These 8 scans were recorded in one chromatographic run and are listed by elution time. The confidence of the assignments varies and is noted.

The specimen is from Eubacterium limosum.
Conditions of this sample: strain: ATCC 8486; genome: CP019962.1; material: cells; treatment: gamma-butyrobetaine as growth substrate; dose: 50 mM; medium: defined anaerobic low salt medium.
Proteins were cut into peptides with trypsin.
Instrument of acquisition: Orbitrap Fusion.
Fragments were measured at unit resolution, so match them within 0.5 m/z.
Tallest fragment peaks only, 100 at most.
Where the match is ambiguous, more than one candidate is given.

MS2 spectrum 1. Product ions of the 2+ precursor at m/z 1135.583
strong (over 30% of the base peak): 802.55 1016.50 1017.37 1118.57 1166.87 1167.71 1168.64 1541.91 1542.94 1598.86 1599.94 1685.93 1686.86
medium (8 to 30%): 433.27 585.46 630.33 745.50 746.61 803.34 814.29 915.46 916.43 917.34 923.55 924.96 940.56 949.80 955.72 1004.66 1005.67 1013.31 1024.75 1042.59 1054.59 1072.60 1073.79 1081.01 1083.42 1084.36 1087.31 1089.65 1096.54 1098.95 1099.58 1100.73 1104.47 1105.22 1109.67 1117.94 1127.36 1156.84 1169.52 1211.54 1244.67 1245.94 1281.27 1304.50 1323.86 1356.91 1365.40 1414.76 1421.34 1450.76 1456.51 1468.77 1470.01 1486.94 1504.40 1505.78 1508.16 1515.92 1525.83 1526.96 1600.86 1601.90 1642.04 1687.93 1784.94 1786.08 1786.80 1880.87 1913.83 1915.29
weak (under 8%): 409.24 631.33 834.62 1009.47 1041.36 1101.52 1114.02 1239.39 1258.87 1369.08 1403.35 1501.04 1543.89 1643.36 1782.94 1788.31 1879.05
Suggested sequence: VGDTIVSGPEADITIGN(deam)C(cam)LPLK
Certainty: 95%
Runners-up: none in contention
Calculated mass: 2269.1512 Da
Protein's organism: Eubacterium limosum
Residues whose order the peaks leave open: V1-T4, P9-A11, D12-I13, C18-K22
Ion assignments: 1016.50 y9, 1686.86 y16 M+1, 1685.93 y16, 802.55 y7, 1598.86 y15, 1599.94 y15 M+1, 1017.37 y9 M+1, 1541.91 y14, 745.50 y6, 1450.76 b15-H2O, 915.46 y8, 585.46 b6, 949.80 y18²⁺, 1468.77 b15, 746.61 y6 M+1, 1244.67 y11, 1784.94 y17, 630.33 y5, 1526.96 b16 M+1, 1525.83 b16, 834.62 y16-H2O²⁺, 1782.94 b18-H2O, 1009.47 b11-NH3

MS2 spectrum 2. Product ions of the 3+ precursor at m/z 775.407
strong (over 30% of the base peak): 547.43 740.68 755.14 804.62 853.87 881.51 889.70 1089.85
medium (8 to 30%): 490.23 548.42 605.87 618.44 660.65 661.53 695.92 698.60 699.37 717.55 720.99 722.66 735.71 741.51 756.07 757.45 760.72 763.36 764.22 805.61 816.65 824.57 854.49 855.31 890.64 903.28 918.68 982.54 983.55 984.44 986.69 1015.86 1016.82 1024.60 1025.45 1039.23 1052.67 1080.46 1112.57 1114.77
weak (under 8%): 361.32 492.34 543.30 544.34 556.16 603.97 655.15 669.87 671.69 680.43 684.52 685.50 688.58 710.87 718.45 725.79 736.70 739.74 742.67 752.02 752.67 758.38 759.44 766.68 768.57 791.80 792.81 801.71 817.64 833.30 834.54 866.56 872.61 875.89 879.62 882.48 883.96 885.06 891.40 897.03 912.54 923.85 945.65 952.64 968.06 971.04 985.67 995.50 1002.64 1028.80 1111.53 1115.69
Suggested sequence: PGANADSLDAAQVQGLVVAGELTK
Certainty: 99%
Runners-up: none in contention
Calculated mass: 2323.2020 Da
Residues whose order the peaks leave open: P1-A10, A11-Q12, G15-L16, G20-E21
Ion assignments: 889.70 b19²⁺, 547.43 y5, 755.14 b16²⁺, 1089.85 b23²⁺, 804.62 b17²⁺, 853.87 b18²⁺, 717.55 y7, 605.87 b13²⁺, 618.44 y6, 986.69 y10, 816.65 y8, 982.54 b21²⁺, 548.42 y5 M+1, 1039.23 b22²⁺, 1114.77 y11, 1111.53 b12, 817.64 y8 M+1, 361.32 y3, 718.45 y7 M+1, 912.54 b10, 1115.69 y11 M+1

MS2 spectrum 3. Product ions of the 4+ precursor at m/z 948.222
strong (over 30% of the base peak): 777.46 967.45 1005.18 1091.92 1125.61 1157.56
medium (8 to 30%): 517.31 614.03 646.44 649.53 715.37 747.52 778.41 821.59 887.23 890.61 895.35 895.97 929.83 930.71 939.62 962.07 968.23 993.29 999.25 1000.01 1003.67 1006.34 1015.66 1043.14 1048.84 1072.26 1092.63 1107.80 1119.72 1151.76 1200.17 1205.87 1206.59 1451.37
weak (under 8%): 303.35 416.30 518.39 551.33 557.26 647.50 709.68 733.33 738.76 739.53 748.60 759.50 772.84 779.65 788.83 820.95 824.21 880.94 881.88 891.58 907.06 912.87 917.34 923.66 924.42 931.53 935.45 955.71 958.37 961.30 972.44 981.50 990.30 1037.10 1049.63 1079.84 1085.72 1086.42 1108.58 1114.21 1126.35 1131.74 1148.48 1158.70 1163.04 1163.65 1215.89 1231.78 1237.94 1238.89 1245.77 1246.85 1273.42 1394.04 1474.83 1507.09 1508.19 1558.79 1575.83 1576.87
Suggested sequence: HNEVAPAQHELAPVFSTSNLATDNNQLIMETLQR via the M+1 peak
Certainty: 60%
Runners-up: HNEVAPAQHELAPVFSTSN(deam)LATDNNQLIMETLQR, 10%; HNEVAPAQHELAPVFSTSNLATDN(deam)NQLIMETLQR, 10%; HNEVAPAQHELAPVFSTSNLATDNN(deam)QLIMETLQR, 5%; another sequence or form, 15%
Ion assignments (best match): 1005.18 b28³⁺, 777.46 y6, 967.45 b27³⁺ or b9-NH3, 1091.92 b30³⁺, 1125.61 b31³⁺, 715.37 b20³⁺, 1048.84 b29³⁺, 649.53 b12²⁺, 517.31 y4, 929.83 b26³⁺, 1205.87 b33³⁺, 1107.80 b21²⁺, 1072.26 b20²⁺, 1206.59 b23-H2O²⁺, 646.44 y5, 778.41 y6 M+1, 890.61 y7, 1003.67 y8, 1015.66 b19²⁺, 747.52 b14²⁺, 614.03 b11²⁺, 416.30 y3, 1575.83 y13, 891.58 y7 M+1, 518.39 y4 M+1, 303.35 y2, 759.50 y6-H2O, 1474.83 y12, 647.50 y5 M+1, 1131.74 y9, 1576.87 y13 M+1, 1215.89 b23²⁺, 1245.77 y10, 1558.79 y13-NH3, 551.33 b5

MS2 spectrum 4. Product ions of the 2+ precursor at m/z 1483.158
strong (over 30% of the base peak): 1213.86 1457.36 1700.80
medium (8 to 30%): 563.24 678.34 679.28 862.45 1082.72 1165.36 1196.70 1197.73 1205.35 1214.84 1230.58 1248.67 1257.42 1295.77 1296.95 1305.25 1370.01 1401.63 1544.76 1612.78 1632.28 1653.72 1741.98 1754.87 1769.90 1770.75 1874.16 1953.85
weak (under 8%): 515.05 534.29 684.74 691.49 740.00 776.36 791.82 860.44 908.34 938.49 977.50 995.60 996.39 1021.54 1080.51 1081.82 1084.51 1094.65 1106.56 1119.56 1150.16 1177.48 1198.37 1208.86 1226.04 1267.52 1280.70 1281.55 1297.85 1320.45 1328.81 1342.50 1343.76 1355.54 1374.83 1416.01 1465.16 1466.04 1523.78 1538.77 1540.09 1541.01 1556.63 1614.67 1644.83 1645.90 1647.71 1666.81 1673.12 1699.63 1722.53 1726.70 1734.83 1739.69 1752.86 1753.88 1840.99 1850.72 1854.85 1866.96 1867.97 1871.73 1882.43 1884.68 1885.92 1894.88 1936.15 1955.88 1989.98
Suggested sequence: GGDVSVEAYTDTASGEMVNSGFLN(deam)GMEVK
Certainty: 95%
Runners-up: none in contention
Calculated mass: 2964.3005 Da
Protein's organism: Eubacterium limosum
Residues whose order the peaks leave open: G1-D11, T12-S14, G15-M17, F22-L23, G25-K29
Ion assignments: 1196.70 y11, 1769.90 b18, 678.34 y6, 1295.77 y12, 1612.78 y15, 1197.73 y11 M+1, 1082.72 y10, 563.24 y5, 1296.95 y12 M+1, 1953.85 b20-NH3, 1248.67 b13-H2O, 938.49 y8, 995.60 y9, 1538.77 y14-NH3, 1177.48 b12-H2O, 1854.85 y18-NH3, 1094.65 b11, 1867.97 b19-NH3 M+1, 860.44 b9-H2O, 977.50 y9-H2O, 1866.96 b19-NH3

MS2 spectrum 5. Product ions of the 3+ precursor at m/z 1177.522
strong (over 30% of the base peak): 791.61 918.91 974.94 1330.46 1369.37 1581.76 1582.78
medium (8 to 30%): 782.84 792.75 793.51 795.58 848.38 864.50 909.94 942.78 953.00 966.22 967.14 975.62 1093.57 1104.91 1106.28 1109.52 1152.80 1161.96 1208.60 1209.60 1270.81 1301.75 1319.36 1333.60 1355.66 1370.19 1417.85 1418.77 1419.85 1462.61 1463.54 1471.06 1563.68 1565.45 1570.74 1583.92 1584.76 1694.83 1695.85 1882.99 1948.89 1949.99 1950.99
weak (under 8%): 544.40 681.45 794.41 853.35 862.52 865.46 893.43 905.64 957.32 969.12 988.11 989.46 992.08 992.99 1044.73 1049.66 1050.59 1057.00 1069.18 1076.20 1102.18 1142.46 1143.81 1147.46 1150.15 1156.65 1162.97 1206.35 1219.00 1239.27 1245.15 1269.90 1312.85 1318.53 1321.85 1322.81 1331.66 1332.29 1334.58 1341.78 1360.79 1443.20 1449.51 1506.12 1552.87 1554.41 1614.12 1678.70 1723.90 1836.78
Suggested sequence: EWTMAHN(deam)GNIYSGMELLPYLDTQAGETDSER via the M+1 peak
Certainty: 80%
Runners-up: EWTMAHNGN(deam)IYSGMELLPYLDTQAGETDSER via the M+1 peak, 10%
Ion assignments (best match): 1581.76 y14, 1582.78 y14 M+1, 791.61 y14²⁺, 974.94 b17²⁺, 1330.46 y24²⁺, 1369.37 b24²⁺, 966.22 b17-H2O²⁺, 1949.99 b17 M+1, 864.50 y8, 1333.60 b23²⁺, 1152.80 b20-H2O²⁺, 1948.89 b17, 1208.60 y11, 1093.57 y10, 1563.68 y14-H2O, 1694.83 y15, 1161.96 b20²⁺, 1462.61 b13, 1104.91 b19²⁺, 1301.75 y23²⁺, 1695.85 y15 M+1, 848.38 y15²⁺, 1463.54 b13 M+1, 1209.60 y11 M+1, 1318.53 b11, 969.12 y17²⁺, 865.46 y8 M+1

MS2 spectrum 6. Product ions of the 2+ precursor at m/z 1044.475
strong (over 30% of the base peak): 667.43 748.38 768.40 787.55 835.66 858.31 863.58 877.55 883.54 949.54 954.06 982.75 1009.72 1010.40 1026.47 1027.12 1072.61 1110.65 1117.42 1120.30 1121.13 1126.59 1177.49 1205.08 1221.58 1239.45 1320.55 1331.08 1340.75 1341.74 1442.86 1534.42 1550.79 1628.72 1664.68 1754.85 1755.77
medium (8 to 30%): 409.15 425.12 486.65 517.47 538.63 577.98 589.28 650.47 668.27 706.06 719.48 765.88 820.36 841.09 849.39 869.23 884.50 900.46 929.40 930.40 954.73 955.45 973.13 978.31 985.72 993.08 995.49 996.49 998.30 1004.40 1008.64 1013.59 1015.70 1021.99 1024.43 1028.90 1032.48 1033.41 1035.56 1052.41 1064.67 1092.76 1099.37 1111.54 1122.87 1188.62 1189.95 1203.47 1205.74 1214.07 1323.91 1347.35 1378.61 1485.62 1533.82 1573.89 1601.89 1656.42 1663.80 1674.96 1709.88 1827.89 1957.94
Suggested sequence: WFGEDITENIN(deam)TELKDY
Certainty: 99%
Runners-up: none in contention
Calculated mass: 2086.9371 Da
Protein's organism: Eubacterium limosum
Residues whose order the peaks leave open: W1-F2, G3-I6, K15-D16
Ion assignments: 954.06 b16²⁺, 883.54 y7, 1340.75 y11, 1341.74 y11 M+1, 748.38 b6, 1320.55 b11, 1755.77 y15 M+1, 667.43 y5, 768.40 y6, 1110.65 y9, 1239.45 y10, 1754.85 y15, 1550.79 b13, 996.49 y8, 668.27 y5 M+1, 884.50 y7 M+1, 1188.62 b10-NH3, 425.12 y3, 978.31 b8, 1035.56 precursor-H2O²⁺, 1205.74 b10, 1533.82 b13-NH3, 849.39 b7, 1111.54 y9 M+1, 1663.80 b14

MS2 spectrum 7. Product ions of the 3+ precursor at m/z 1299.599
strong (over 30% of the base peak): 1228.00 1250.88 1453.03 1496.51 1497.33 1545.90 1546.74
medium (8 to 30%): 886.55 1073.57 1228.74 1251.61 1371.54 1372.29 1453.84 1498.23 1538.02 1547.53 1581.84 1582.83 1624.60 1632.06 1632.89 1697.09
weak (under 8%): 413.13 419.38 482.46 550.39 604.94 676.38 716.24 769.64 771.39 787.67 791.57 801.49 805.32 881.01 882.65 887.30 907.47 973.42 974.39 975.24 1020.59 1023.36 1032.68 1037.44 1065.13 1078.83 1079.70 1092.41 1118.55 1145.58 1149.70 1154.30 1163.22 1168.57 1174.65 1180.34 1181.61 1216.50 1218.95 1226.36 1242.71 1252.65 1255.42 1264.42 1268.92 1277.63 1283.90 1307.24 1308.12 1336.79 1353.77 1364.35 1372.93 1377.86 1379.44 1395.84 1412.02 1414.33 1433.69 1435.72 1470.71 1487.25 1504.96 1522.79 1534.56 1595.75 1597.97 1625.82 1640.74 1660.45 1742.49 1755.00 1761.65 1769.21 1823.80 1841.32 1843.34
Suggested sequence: TIC(cam)EETAVSYQIPLLMVADTSHDLEGDDDC(cam)EVIR via the M+2 peak
Certainty: 85%
Runners-up: another sequence or form, 15%
Calculated mass: 3893.7645 Da
Protein's organism: Eubacterium limosum
Residues whose order the peaks leave open: T1-I2, C3-E5, T6-A7, P13-L14, L15-T20, S21-H22, D23-D29, C30-E31, V32-R34
Ion assignments: 1453.03 y25²⁺, 1545.90 y27²⁺, 1496.51 y26²⁺, 1250.88 y22²⁺, 1228.00 y32³⁺, 1371.54 y24²⁺, 1632.06 y29²⁺, 886.55 b8-H2O, 1395.84 b12, 1118.55 b20²⁺, 1307.24 y23²⁺, 973.42 b9-H2O, 1755.00 b31²⁺, 1145.58 y20²⁺, 676.38 y5, 805.32 b7, 1435.72 y12

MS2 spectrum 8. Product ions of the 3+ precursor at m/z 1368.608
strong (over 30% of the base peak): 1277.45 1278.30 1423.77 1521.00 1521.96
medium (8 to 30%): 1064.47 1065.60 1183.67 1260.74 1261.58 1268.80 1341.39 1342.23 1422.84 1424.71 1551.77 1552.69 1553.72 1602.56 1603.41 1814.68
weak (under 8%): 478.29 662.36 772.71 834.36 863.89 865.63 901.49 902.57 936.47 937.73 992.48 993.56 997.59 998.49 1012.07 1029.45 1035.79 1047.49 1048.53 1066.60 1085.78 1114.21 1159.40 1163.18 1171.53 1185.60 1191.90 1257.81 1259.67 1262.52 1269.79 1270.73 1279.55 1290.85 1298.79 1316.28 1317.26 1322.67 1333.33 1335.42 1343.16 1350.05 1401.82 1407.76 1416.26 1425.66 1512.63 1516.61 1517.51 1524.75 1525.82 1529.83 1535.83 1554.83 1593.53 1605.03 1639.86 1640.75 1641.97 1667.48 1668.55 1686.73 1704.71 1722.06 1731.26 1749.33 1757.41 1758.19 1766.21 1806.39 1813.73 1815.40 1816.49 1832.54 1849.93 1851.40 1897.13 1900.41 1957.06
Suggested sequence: EIAQMAQEYPVYQPNN(deam)GWSEQDPEDWYTAAIATMR
Certainty: 85%
Runners-up: another sequence or form, 15%
Calculated mass: 4102.7989 Da
Residues whose order the peaks leave open: E1-E8, P10-V11, P14-N15, S19-Q21, P23-E24, Y27-A29, A30-I31, A32-R35
Ion assignments: 1277.45 y22²⁺, 1521.00 y26²⁺, 1423.77 b12, 1551.77 b13, 1552.69 b13 M+1, 1341.39 y23²⁺, 1602.56 y27²⁺, 1422.84 y24²⁺, 1064.47 b9, 1424.71 b12 M+1, 1065.60 b9 M+1, 1260.74 b11, 1183.67 y10, 1524.75 y13, 1639.86 y14, 478.29 y4, 997.59 y9, 1640.75 y14 M+1, 662.36 y6, 1114.21 y19²⁺, 1525.82 y13 M+1, 1047.49 b9-NH3, 901.49 b8, 1085.78 y18²⁺, 1171.53 y20²⁺, 1298.79 y11, 992.48 y17²⁺, 1048.53 b9-NH3 M+1, 998.49 y9 M+1